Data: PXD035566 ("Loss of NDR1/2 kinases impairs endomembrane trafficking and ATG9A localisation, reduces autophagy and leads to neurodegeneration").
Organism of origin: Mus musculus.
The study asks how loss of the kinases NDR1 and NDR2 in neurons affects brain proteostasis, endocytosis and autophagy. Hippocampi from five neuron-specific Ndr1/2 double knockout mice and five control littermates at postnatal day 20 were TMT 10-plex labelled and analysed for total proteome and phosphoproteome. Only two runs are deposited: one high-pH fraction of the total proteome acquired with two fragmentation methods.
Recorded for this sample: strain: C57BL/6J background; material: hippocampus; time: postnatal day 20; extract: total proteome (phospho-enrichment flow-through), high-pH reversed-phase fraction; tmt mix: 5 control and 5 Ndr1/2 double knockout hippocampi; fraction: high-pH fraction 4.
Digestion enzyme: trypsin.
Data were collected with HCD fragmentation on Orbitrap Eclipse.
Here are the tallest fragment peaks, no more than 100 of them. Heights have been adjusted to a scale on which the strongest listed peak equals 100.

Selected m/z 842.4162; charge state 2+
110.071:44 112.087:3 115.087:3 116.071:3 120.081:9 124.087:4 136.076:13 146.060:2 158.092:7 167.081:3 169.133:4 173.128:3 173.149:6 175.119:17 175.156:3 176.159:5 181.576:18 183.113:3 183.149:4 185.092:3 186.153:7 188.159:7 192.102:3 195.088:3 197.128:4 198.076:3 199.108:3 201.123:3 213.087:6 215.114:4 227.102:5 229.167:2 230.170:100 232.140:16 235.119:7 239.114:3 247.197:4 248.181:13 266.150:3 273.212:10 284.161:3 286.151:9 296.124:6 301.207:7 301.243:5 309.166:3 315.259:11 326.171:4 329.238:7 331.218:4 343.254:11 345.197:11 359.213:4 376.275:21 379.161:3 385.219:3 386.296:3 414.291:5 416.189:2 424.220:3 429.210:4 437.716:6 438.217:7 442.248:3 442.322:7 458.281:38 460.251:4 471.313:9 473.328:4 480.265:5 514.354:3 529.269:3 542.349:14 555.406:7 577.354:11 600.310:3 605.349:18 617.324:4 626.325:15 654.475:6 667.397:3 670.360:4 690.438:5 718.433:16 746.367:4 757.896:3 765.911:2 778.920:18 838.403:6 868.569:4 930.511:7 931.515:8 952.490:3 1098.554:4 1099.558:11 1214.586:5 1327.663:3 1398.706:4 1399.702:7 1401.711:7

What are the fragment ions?
230.17	cleaved tag
458.28	b2
605.35	b3
175.12	y1
232.14	y2
718.43	b4
315.26	a1
577.35	a3
343.25	b1
120.08	immonium F
158.09	y1-NH3
930.51	b6
690.44	a4
460.25	y4
215.11	y2-NH3
326.17	int. LPD
112.09	immonium R-NH3

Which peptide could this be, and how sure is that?
(tmt)-LDFLPDM(ox)M(ox)VEGR - 99%

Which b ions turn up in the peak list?
b1, b2, b3, b4 and b6.

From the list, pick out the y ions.
y1, y2 and y4.